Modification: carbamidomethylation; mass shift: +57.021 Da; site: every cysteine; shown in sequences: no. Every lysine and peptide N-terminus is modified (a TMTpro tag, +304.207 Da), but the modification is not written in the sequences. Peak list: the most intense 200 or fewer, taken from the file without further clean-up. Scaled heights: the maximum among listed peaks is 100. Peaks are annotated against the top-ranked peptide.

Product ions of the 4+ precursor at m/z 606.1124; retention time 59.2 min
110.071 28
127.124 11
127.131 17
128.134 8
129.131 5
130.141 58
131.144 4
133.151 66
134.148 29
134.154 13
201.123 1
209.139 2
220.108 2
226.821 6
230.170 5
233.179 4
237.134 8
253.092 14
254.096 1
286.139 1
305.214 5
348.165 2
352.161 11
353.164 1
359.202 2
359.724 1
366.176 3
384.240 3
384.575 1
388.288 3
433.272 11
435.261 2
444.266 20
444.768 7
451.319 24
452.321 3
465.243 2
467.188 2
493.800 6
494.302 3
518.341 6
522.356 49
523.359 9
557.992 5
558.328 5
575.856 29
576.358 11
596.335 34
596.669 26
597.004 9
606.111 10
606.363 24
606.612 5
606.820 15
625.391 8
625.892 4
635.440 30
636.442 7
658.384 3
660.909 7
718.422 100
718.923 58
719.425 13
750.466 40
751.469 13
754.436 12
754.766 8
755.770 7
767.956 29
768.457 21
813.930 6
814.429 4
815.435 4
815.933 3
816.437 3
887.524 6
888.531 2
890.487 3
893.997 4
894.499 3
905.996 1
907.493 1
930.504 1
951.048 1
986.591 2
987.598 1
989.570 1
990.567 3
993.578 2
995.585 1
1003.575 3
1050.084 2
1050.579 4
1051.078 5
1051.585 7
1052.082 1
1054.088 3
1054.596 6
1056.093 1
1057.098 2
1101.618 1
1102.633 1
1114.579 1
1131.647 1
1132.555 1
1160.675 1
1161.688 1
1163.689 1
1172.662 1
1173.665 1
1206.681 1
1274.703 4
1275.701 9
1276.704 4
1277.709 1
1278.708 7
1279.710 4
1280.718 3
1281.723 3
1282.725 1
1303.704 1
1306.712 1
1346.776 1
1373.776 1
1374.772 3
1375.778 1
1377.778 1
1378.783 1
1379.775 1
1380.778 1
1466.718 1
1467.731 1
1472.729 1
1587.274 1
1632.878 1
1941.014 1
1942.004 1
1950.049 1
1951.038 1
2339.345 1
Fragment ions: 451.319 -> y1 +K, 522.356 -> y2 +A, 635.440 -> y3 +I, 750.466 -> y4 +D, 887.524 -> y5 +H, 444.266 -> y5(2+), 986.591 -> y6 +V, 493.800 -> y6(2+), 1101.618 -> y7 +D, 1172.662 -> y8 +A, 433.272 -> b1 +Q, 518.341 -> b4(2+) +LGK, 575.856 -> b5(2+) +D, 625.391 -> b6(2+) +V, 660.909 -> b7(2+) +A, 718.422 -> b8(2+) +D, 767.956 -> b9(2+) +V, 557.992 -> b10(3+) +H, 893.997 -> b11(2+) +D, 596.335 -> b11(3+), 435.261 -> y5-18(2+), 606.111 -> p(4+), 209.139 -> int. VH-28, 237.134 -> int. VH, 253.092 -> int. HD, 286.139 -> int. DVA, 352.161 -> int. DVH, 366.176 -> int. HDI, 465.243 -> int. VHDI, 467.188 -> int. DVHD, 110.071 -> imm(H), 305.214 -> cleaved tag, 127.124 -> reporter ion, 127.131 -> reporter ion, 128.134 -> reporter ion, 129.131 -> reporter ion, 130.141 -> reporter ion, 131.144 -> reporter ion, 133.151 -> reporter ion, 134.148 -> reporter ion, 134.154 -> reporter ion, 254.096 -> int. HD isotope, 353.164 -> int. DVH isotope, 444.768 -> y5(2+) isotope, 452.321 -> y1 isotope, 494.302 -> y6(2+) isotope, 523.359 -> y2 isotope, 558.328 -> b10(3+) isotope, 576.358 -> b5(2+) isotope, 596.669 -> b11(3+) isotope, 597.004 -> b11(3+) 2nd isotope, 606.363 -> p(4+) isotope, 606.612 -> p(4+) 2nd isotope, 625.892 -> b6(2+) isotope, 636.442 -> y3 isotope, 718.923 -> b8(2+) isotope, 719.425 -> b8(2+) 2nd isotope, 751.469 -> y4 isotope, 768.457 -> b9(2+) isotope, 888.531 -> y5 isotope, 894.499 -> b11(2+) isotope, 987.598 -> y6 isotope, 1173.665 -> y8 isotope
Proposed sequence: QLGKDVADVHDIAK
Probability: 0.99
Close rivals: -
Mods: only the fixed ones; Calculated monoisotopic mass: 2420.4209 Da; Mass error: -0.2 ppm; Backbone bonds with an ion: 11 of 13; Order not fixed by the main ion series: L2-K4

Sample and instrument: The protease used was trypsin. The experiment used Orbitrap Fusion Lumos as its mass spectrometer.